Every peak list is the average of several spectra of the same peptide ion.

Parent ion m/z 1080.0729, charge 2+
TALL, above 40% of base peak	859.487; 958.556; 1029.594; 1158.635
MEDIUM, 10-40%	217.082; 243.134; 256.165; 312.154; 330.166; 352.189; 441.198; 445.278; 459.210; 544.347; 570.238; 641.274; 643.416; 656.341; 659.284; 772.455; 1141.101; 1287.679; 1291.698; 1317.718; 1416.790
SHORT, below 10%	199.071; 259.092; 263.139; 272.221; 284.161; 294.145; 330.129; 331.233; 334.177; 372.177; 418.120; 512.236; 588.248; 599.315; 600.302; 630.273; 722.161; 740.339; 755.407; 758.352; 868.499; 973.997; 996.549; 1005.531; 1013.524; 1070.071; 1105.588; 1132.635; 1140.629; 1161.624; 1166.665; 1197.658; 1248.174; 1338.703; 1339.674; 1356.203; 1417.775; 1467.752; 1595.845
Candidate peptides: {"VLPC[Carbamidomethyl]C[Carbamidomethyl]IVGGALTGAISMAIGAK": "90%"}
Modified residues: carbamidomethylation on C4 and carbamidomethylation on C5; Calculated monoisotopic mass: 2158.1312 Da; Intensity explained: 6%; Source protein: PTS system fructose-specific EIIB'BC component (fruA, P20966); Protein's organism: Escherichia coli; Order not fixed by the main ion series: V1-L2, P3-C5, G8-A10, L11-K22
Marked peaks: 1317.718 = y(15); 1416.790 = y(16); 973.997 = y(20) 2+; 1132.635 = y(12); 630.273 = b(5); 1417.775 = y(16) isotope

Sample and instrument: The sample material stems from Escherichia coli. Fragmented by HCD.